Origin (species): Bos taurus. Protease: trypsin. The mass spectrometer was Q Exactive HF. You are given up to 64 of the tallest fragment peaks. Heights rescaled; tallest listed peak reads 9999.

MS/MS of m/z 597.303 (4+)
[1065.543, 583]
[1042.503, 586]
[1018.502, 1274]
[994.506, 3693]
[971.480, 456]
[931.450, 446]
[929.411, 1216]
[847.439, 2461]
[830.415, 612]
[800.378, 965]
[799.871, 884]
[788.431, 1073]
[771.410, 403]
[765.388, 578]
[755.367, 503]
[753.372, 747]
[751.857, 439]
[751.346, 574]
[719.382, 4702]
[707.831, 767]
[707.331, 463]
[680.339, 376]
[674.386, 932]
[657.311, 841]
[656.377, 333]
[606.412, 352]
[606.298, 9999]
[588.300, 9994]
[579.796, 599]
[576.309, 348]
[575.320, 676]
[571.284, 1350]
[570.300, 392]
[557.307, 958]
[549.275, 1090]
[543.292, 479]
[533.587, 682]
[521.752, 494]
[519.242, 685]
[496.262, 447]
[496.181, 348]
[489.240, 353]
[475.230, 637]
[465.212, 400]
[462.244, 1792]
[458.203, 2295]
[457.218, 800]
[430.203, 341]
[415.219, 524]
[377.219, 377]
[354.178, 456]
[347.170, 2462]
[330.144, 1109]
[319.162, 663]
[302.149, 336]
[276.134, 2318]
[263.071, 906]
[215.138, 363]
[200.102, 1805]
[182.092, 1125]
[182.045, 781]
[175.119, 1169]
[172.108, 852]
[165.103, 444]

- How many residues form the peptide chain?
  22 residues long.

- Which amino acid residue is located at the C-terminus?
  Lysine (K)

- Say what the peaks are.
  319.162 y3 | 519.242 y5 | 755.367 y7 | 929.411 y8 | 465.212 y8^2+ | 1042.503 y9 | 521.752 y9^2+ | 571.284 y10^2+ | 657.311 y12^2+ | 707.831 y13^2+ | 751.346 y14^2+ | 799.871 y15^2+ | 533.587 y15^3+ | 753.372 y21^3+ | 377.219 b3 | 575.320 b5 | 674.386 b6 | 788.431 b7 | 557.307 b5-H2O | 656.377 b6-H2O | 771.410 b7-NH3 | 800.378 y15^2+ 13C

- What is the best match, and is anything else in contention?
  #1 KTFPTVNPSTGDVIC(+71.04)HVAEGDK | 90%

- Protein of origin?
  Aldehyde dehydrogenase, mitochondrial (ALDH2, P20000), residues 55 to 76.

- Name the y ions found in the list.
  y3, y5, y7, y8, y9, y10, y12, y13, y14, y15 and y21.